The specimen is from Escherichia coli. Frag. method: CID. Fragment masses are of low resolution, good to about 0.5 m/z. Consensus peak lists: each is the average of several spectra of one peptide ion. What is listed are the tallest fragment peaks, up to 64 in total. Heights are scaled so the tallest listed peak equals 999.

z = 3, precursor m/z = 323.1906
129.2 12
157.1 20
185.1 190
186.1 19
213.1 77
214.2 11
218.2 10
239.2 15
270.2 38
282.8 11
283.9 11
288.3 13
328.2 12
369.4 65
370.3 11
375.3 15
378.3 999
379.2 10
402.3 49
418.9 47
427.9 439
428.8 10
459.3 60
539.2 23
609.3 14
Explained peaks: 402.3 is y4, 539.2 is y5 +H, 270.2 is y5^2+, 378.3 is y7^2+ +DT, 427.9 is y8^2+ +V, 213.1 is b2 +LV, 369.4 is y7-18^2+, 418.9 is y8-18^2+, 185.1 is a2
ID: LVDTHAIAK, secure
Modified residues: none | Elemental formula: C43H74N12O13 | Intensity explained: 88% | Bonds covered: 4 of 8 | Protein: Glutamate synthase [NADPH] large chain (gltB, P09831) | Protein positions: 685-693 | Organism: Escherichia coli | Residues the ladder does not order: D3-T4, A6-K9